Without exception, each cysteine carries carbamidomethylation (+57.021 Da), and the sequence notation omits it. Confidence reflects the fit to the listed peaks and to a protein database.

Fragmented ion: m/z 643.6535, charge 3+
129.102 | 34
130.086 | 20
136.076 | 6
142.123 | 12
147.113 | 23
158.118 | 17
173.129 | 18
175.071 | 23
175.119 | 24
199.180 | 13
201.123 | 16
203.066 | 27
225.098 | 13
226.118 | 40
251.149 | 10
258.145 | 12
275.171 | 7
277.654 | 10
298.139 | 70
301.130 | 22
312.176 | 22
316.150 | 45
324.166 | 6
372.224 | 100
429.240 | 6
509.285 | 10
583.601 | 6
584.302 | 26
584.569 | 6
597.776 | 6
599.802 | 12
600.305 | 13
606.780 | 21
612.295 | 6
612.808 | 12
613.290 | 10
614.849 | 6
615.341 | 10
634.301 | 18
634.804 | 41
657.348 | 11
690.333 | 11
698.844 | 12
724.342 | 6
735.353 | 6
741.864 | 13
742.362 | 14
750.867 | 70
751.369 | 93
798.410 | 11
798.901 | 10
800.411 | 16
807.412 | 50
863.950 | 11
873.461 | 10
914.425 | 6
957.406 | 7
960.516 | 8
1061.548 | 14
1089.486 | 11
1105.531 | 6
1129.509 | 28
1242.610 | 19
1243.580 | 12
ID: DSLISQSHTSHNLHPQK
ID confidence: 99%
Also possible: n/a
Modified residues: none | Chemical formula: C81H129N27O28 | Theoretical neutral mass: 1927.9500 Da | Share of listed intensity explained: 68% | Protein match: Chromodomain-helicase-DNA-binding protein 2 (CHD2, O14647) | Taxon: Homo sapiens
Annotation: 372.224 is y3; 751.369 is y13++ iso1; 298.139 is b3-H2O; 750.867 is y13++; 807.412 is y14++; 316.150 is b3; 634.804 is y11-NH3++; 226.118 is internal PQ; 129.102 is y1-H2O; 203.066 is b2; 175.071 is a2; 147.113 is y1; 130.086 is y1-NH3; 173.129 is internal SL-CO; 201.123 is internal SL; 1061.548 is y9; 742.362 is y13-NH3++; 600.305 is y10++ iso1; 225.098 is internal SH; 741.864 is y13-H2O++; 599.802 is y10++; 698.844 is y12-NH3++; 258.145 is y2-NH3; 863.950 is y15++; 798.410 is y14-H2O++; 509.285 is y4; 873.461 is y7; 798.901 is y14-NH3++; 251.149 is internal LH; 275.171 is y2; 429.240 is b4

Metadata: Sample from Homo sapiens. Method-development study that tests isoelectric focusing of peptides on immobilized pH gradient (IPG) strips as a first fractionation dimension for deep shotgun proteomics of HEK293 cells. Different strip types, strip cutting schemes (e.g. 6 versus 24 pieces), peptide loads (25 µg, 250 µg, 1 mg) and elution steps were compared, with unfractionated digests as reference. Sample conditions: run type: fraction series; strain: HEK293; material: cells; dose: 250 µg peptide; fraction: 06. Protease: trypsin. Fragmentation: HCD.